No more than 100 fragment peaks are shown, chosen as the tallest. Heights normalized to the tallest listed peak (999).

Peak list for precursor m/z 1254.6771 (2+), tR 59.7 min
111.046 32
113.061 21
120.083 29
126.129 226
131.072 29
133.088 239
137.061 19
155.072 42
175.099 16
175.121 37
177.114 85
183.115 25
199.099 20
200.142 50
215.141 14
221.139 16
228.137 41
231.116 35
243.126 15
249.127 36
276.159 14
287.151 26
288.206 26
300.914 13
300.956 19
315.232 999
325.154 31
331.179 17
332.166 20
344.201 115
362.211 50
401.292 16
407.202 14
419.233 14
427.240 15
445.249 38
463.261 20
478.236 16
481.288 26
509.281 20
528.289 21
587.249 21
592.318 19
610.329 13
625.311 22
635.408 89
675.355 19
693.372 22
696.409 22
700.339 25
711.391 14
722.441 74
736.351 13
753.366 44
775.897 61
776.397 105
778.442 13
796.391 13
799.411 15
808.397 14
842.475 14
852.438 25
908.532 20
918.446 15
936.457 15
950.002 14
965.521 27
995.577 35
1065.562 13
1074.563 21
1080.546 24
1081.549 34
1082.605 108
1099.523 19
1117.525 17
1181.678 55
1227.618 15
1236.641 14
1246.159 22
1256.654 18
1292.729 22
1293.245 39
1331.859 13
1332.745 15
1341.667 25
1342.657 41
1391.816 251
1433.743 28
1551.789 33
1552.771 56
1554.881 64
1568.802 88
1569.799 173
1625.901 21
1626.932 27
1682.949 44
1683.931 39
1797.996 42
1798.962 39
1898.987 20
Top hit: FTLFTTN[Deamidated]GAYPIVSSSVSPHLLR, confident, 98%
Modifications: deamidation on N7 | Molecular formula: C116H178N28O34 | Mass error: +13.4 ppm | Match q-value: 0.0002 | Precursor neutral mass: 2507.340 Da | Residues whose order the peaks leave open: F1-T2, P11-I12, S16-V17, P19-H20
Explained peaks: 120.083 immonium F, 175.121 y1, 231.116 b2-18, 249.127 b2, 288.206 y2, 332.166 internal AYP, 344.201 b3-18, 362.211 b3, 401.292 y3, 445.249 internal AYPI, 463.261 internal TLFT, 481.288 a4, 509.281 b4, 592.318 b5-18, 610.329 b5, 635.408 y5, 693.372 b6-18, 696.409 y13^2+, 711.391 b6, 722.441 y6, 808.397 b7-18, 908.532 y8, 936.457 b9-18, 950.002 y18^2+, 995.577 y9, 1065.562 y10-17, 1082.605 y10, 1099.523 b10-18, 1117.525 b10, 1181.678 y11, 1246.159 p-17^2+, 1391.816 y13, 1554.881 y14, 1625.901 y15, 1682.949 y16, 1797.996 y17, 1898.987 y18

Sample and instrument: Sample details: material: bacterial cells; medium: meat simulation medium; time: exponential growth phase. The enzyme used for digestion was trypsin. Measured on Q Exactive HF-X (HCD).